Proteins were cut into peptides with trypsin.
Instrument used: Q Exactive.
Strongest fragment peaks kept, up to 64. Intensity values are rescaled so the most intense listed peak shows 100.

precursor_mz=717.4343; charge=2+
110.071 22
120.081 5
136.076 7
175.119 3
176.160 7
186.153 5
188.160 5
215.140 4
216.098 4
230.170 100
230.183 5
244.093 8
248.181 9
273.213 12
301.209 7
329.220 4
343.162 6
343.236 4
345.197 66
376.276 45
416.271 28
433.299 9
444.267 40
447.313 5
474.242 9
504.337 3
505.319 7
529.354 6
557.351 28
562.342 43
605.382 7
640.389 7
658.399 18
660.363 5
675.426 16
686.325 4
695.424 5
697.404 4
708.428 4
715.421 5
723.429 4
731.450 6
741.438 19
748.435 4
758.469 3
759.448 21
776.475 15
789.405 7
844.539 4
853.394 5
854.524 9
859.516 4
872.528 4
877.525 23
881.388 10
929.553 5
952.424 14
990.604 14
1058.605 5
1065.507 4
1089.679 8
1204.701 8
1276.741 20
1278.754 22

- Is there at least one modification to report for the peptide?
  Yes - a TMT 6/10/11-plex tag on the N-terminus and a TMT 6/10/11-plex tag on K9.

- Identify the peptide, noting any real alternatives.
  [TMT6plex]-DVLTTIGEK[TMT6plex] (very high)

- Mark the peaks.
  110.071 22 unknown
120.081 5 unknown
136.076 7 unknown
175.119 3 unknown
176.160 7 unknown
186.153 5 unknown
188.160 5 unknown
215.140 4 int. LT
216.098 4 unknown
230.170 100 tag ion
230.183 5 unknown
244.093 8 unknown
248.181 9 unknown
273.213 12 unknown
301.209 7 unknown
329.220 4 unknown
343.162 6 unknown
343.236 4 unknown
345.197 66 b1
376.276 45 y1
416.271 28 a2
433.299 9 unknown
444.267 40 b2
447.313 5 unknown
474.242 9 unknown
504.337 3 unknown
505.319 7 y2
529.354 6 a3
557.351 28 b3
562.342 43 y3
605.382 7 unknown
640.389 7 b4-H2O
658.399 18 b4
660.363 5 unknown
675.426 16 y4
686.325 4 unknown
695.424 5 unknown
697.404 4 unknown
708.428 4 prec-H2O(2+)
715.421 5 unknown
723.429 4 unknown
731.450 6 a5
741.438 19 b5-H2O
748.435 4 unknown
758.469 3 y5-H2O
759.448 21 b5
776.475 15 y5
789.405 7 unknown
844.539 4 a6
853.394 5 unknown
854.524 9 b6-H2O
859.516 4 y6-H2O
872.528 4 b6
877.525 23 y6
881.388 10 unknown
929.553 5 b7
952.424 14 unknown
990.604 14 y7
1058.605 5 b8
1065.507 4 unknown
1089.679 8 y8
1204.701 8 unknown
1276.741 20 unknown
1278.754 22 unknown

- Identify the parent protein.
  T-complex protein 11-like protein 1 (TCP11L1, Q9NUJ3), residues 391 to 399.

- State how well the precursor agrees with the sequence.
  Since the calculated m/z is 717.4344, the error works out to -0.2 ppm.

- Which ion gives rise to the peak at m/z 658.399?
  m/z 658.399 = b4; the first 4 residues (DVLT), charge 1+.

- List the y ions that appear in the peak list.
  y1, y2, y3, y4, y5, y6, y7 and y8.